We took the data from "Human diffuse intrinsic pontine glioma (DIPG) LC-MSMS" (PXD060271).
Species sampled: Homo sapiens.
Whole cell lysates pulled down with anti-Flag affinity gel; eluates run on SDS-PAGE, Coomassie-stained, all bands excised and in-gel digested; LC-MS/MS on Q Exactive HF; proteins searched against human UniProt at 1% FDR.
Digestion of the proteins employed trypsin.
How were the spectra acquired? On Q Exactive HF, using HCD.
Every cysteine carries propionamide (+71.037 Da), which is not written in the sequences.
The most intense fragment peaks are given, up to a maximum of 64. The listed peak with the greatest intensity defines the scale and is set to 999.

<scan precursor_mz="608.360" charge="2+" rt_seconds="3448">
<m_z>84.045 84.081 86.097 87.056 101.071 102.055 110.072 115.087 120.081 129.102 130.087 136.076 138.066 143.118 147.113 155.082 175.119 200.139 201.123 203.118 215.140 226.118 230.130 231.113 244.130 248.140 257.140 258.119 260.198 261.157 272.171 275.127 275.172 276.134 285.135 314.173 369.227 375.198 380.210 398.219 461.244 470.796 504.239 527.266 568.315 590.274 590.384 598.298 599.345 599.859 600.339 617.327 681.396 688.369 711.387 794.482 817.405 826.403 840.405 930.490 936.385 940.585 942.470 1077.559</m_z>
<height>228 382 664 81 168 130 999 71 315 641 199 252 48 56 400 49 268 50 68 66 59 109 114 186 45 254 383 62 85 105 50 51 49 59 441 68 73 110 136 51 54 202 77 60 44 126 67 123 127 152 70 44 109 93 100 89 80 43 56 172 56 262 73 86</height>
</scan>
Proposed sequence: QFPNKEVLIK
Confidence in the match: 90%
Alternative assignments: none
Modified residues: none; Cleavages seen: 3 of 9; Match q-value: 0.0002; Precursor neutral mass: 1214.705 Da
Marked peaks:
- 84.045: immonium E-H2O
- 84.081: immonium K-NH3
- 86.097: immonium L/I
- 87.056: immonium N
- 101.071: a1
- 102.055: immonium E
- 120.081: immonium F
- 129.102: y1-H2O
- 130.087: y1-NH3
- 147.113: y1
- 248.140: a2
- 260.198: y2
- 276.134: b2
- 470.796: y8++
- 598.298: b5-NH3
- 681.396: int PNKEVL
- 826.403: b7-NH3
- 940.585: y8